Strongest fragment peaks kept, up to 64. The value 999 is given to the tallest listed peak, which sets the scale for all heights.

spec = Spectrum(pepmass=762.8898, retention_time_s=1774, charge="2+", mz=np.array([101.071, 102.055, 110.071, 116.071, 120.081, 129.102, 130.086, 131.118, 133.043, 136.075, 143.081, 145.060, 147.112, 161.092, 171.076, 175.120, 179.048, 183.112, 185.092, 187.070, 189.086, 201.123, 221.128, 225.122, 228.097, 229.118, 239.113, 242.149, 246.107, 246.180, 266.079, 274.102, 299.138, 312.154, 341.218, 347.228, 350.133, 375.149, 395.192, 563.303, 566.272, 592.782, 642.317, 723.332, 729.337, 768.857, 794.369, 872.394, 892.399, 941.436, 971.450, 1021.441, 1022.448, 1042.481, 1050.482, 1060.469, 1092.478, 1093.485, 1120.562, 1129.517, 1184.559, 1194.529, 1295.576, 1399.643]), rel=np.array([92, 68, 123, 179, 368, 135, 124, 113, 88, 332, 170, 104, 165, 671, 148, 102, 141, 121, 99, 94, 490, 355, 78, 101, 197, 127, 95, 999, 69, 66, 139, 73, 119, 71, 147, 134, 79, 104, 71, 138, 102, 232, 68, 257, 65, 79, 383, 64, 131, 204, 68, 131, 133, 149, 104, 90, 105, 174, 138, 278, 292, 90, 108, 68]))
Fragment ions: 147.112 is y1 +K, 1184.559 is y12, 592.782 is y12(2+), 642.317 is y13(2+) +V, 242.149 is b2 +LQ, 341.218 is b3 +V, 129.102 is y1-H2O, 130.086 is y1-NH3, 941.436 is y9-H2O, 1120.562 is y12-CH4SO, 225.122 is b2-NH3, 101.071 is imm Q, 136.075 is imm Y
Leading candidate: LQVPGATSYM[+15.9949]GSIGK
Certainty: weak, 50%
Close rivals: none found

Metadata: The sample is from Arabidopsis thaliana. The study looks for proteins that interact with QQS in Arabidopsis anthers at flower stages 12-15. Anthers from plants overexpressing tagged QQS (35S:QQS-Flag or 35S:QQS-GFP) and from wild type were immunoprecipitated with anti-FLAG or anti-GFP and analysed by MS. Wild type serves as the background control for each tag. The sample: material: anthers; time: flower stage 12-15; genotype: QQS overexpression (35S:QQS-Flag); extract: anti-FLAG immunoprecipitation. The sample was digested using trypsin. MS/MS on LTQ, fragmentation by HCD.